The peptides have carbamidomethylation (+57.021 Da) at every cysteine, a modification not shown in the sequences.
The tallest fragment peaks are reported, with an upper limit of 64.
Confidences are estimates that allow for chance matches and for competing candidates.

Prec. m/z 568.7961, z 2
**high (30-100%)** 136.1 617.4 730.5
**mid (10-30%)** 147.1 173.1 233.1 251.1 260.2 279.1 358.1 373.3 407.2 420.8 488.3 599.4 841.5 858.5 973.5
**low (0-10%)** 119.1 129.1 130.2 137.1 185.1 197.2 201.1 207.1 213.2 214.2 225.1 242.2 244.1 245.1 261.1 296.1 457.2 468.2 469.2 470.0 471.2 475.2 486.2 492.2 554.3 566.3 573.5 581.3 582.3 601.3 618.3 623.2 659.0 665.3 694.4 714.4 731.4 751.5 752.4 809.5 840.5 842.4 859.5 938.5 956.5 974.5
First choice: YDQIEDLLK, very strong
Formula: C51H81N11O18 | Monoisotopic mass: 1135.5761 Da | Precursor mass error: +1.4 ppm | Backbone bonds with an ion: 8 of 8 | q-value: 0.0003 | Measured neutral mass: 1135.578 Da | Stretches of unproven order: none
Fragment matches: 617.4 -> y5, 730.5 -> y6, 420.8 -> y7-H2O²⁺, 251.1 -> a2, 973.5 -> y8, 279.1 -> b2, 841.5 -> y7-NH3, 147.1 -> y1, 858.5 -> y7, 407.2 -> b3, 488.3 -> y4, 260.2 -> y2, 373.3 -> y3, 599.4 -> y5-H2O, 129.1 -> y1-H2O, 618.3 -> y5+i, 471.2 -> y4-NH3, 974.5 -> y8+i, 840.5 -> y7-H2O, 731.4 -> y6+i, 842.4 -> y7-NH3+i, 242.2 -> y2-H2O, 956.5 -> y8-NH3, 492.2 -> a4

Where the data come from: Species in the dataset: Rhizobium sp. Leaf68 and Sphingomonas sp. Leaf257. Enzyme: trypsin. For these measurements the instrument was Orbitrap Fusion and fragmentation was done by HCD. MS2 resolution: low (0.5 m/z tolerance).